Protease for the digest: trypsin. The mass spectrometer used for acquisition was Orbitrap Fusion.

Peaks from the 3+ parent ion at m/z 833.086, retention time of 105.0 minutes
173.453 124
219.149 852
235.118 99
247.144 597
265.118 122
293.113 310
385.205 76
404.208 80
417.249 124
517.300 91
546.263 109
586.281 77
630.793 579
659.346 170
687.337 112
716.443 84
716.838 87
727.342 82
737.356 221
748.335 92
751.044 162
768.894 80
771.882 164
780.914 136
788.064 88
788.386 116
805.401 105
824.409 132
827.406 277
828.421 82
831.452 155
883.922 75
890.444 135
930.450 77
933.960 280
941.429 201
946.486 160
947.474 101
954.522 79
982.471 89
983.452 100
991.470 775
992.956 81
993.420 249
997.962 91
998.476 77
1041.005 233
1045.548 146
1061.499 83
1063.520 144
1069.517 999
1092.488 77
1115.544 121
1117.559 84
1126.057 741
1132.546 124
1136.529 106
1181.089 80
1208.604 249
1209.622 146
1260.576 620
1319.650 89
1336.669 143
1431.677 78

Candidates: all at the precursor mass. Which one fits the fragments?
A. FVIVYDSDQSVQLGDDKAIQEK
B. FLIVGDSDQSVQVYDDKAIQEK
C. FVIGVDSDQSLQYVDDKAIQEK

C, that is, FVIGVDSDQSLQYVDDKAIQEK.

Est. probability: 99%
Peak identities: a2 219.149, b2 247.144, internal-IGVD 385.205, y3 404.208, b4 417.249, y4 517.300, y6 716.443, y20 3+ 751.044, y13 2+ 768.894, y14-NH3 2+ 824.409, p-NH3 3+ 827.406, y7 831.452, y15 2+ 890.444, y16 2+ 933.960, y8 946.486, b18-NH3 2+ 982.471, y17 2+ 991.470, y18 2+ 1041.005, y9 1045.548, y19 2+ 1069.517, y20-NH3 2+ 1117.559, y20 2+ 1126.057, y10 1208.604, y11-NH3 1319.650, y11 1336.669